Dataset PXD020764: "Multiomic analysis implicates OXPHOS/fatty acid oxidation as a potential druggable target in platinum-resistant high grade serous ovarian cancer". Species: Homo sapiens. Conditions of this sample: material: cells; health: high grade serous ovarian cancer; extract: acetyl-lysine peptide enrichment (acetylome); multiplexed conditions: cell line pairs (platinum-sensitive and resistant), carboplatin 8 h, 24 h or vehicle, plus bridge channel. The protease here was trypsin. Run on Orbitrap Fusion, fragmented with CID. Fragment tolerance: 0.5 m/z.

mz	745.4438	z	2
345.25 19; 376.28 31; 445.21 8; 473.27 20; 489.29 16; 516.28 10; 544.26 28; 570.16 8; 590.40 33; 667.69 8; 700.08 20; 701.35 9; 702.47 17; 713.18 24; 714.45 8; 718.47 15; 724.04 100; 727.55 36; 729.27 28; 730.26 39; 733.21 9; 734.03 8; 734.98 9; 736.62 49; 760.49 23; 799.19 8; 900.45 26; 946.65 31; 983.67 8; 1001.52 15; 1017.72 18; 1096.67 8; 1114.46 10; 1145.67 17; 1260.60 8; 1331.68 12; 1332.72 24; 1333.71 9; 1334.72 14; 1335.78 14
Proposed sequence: [TMT6plex]-DQAWK[Acetyl]TLK[TMT6plex] (confidence 99%)
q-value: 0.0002
Organism: Homo sapiens
Peak identities: 376.28 -> y1 | 489.29 -> y2 | 590.40 -> y3 | 760.49 -> y4 | 946.65 -> y5 | 1017.72 -> y6 | 1145.67 -> y7 | 345.25 -> b1 | 473.27 -> b2 | 544.26 -> b3 | 730.26 -> b4 | 900.45 -> b5 | 1001.52 -> b6 | 1114.46 -> b7 | 983.67 -> b6-18 | 1096.67 -> b7-18 | 445.21 -> a2 | 516.28 -> a3 | 736.62 -> precursor-18(2+)